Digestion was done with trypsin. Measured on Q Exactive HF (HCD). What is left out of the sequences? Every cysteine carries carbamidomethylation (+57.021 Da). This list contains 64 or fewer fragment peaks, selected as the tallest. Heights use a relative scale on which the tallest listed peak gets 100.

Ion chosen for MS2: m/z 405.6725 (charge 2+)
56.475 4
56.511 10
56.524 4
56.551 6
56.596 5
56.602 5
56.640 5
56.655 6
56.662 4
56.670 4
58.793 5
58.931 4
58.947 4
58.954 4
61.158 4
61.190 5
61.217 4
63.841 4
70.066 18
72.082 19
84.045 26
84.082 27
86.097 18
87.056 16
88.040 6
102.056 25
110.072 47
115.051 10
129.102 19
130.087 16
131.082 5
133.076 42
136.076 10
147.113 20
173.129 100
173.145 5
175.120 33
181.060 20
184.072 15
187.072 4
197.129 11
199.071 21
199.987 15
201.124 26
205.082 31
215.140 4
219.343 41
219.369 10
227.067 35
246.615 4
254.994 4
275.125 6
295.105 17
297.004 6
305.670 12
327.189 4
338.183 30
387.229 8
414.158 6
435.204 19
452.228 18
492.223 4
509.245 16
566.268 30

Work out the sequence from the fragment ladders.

Precursor m/z = 405.6725, charge = 2+, neutral mass = 809.330 Da.

y ladder (C-terminus first), start = water + proton (19.018):
y1 175.120: +156.102 = R
y2 338.183: +163.063 = Y
y3 452.228: +114.045 = N
y4 509.245: +57.017 = G
y5 566.268: +57.023 = G
Whole peptide (MH+) minus the last y ion: 244.07 = a gap (could be D + E, or M(+15.99) + P, in either order)

Reading, N- to C-terminus: {244.07}GGNYR (unresolved stretches are given as masses).

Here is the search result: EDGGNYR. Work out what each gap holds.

- ED: calculated 244.070, observed 244.07
Its calculated mass is 809.330 Da, and the precursor gives 809.330.

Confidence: confident
Annotation:
| m/z | ion |
|---|---|
| 175.12 | y1 |
| 338.18 | y2 |
| 452.23 | y3 |
| 509.25 | y4 |
| 566.27 | y5 |
| 435.20 | y3-NH3 |
| 492.22 | y4-NH3 |
| 246.62 | y4-NH3++ |
| 275.13 | y5-NH3++ |
| 227.07 | b2-H2O |
| 102.06 | a1 |
| 84.05 | Imm-E-H2O |
| 87.06 | Imm-N |
| 88.04 | Imm-D |
| 136.08 | Imm-Y |